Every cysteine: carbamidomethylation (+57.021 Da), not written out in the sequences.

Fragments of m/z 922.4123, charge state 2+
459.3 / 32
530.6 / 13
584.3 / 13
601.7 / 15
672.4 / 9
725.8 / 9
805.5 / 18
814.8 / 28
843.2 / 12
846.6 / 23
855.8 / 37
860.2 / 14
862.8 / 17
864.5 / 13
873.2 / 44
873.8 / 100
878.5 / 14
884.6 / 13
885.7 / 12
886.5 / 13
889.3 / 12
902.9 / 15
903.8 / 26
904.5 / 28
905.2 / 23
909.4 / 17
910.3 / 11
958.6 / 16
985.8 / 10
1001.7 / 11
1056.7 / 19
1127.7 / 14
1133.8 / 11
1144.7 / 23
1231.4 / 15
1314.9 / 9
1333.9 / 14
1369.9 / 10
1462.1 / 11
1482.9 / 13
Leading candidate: not identified
Neutral mass: 1842.810 Da

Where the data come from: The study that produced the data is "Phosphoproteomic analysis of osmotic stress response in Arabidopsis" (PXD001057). The sample was obtained from Arabidopsis thaliana. The study identifies Arabidopsis proteins whose phosphorylation changes quickly after hyperosmotic stress (5 min of 0.3 M mannitol). Discovery runs used reciprocal 15N metabolic labeling, each run mixing a treated and a control sample. SCX fractions of the soluble fraction were TiO2-enriched and analysed on an LTQ Orbitrap; targeted SRM validation was done separately. Experimental condition: strain: Columbia-0; genotype: wild type; time: 10 d growth, 5 min treatment; medium: modified Murashige and Skoog liquid medium with 1% sucrose; extract: soluble fraction, phosphopeptides enriched by TiO2; fraction: SCX fraction 4. Instrument of acquisition: LTQ Orbitrap. Expect fragment mass errors of up to 0.5 m/z.